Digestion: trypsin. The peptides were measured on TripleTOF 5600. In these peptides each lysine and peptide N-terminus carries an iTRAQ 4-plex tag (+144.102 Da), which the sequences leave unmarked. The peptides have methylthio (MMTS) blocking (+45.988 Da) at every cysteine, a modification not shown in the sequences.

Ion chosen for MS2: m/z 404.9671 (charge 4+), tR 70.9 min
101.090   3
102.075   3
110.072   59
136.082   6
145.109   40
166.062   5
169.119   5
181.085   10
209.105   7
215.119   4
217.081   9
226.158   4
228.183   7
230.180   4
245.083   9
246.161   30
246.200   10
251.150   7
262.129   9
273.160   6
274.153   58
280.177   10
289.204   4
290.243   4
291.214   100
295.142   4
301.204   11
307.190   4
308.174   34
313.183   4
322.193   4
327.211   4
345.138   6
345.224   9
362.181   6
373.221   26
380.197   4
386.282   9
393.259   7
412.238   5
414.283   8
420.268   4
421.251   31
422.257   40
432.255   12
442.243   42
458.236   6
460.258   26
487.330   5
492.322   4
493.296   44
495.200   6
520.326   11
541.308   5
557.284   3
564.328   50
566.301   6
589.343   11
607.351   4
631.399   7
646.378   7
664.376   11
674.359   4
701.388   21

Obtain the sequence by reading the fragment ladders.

Neutral mass 1615.839 Da (precursor m/z 404.9671, 4+).

The y-ion series, read from the C-terminus, with a start of 19.018 (water plus a proton):
y1 291.214: +272.196 = K(+144.10)
y2 422.257: +131.043 = M
y3 493.296: +71.039 = A
y4 564.328: +71.032 = A
y5 701.388: +137.060 = H
Intact peptide (MH+) less the final y ion: 915.46 = a gap that this step does not resolve

Beginning at a proton (1.007), read the b ions from the N-terminus:
b1 274.153: +273.146 = E with the terminal +144.10
b2 373.221: +99.068 = V
b3 460.258: +87.037 = S
b5 674.359: +214.101 = a mass that would fit D + V

From b 674.359, y 701.388 and the neutral mass: 242.11 = a mass that would fit E + L/I, or N + Q

Partial sequence: EVS[gap 214.101][gap 242.11]HAAMK.

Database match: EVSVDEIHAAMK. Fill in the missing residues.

214.101 Da is VD, whose residues add up to 214.095.
242.11 Da is EI, whose residues add up to 242.127.
Total: 1615.848 Da calculated, 1615.839 Da from the precursor.

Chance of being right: 99%
Ion assignments:
110.072 → immonium H
145.109 → whole tag
209.105 → internal HA
246.161 → a(1)
251.150 → internal IH
274.153 → b(1)
291.214 → y(1)
345.224 → a(2)
362.181 → internal EIH-H2O
373.221 → b(2)
380.197 → internal EIH
422.257 → y(2)
432.255 → a(3)
442.243 → b(3)-H2O
460.258 → b(3)
493.296 → y(3)
541.308 → b(4)-H2O
564.328 → y(4)
674.359 → b(5)
701.388 → y(5)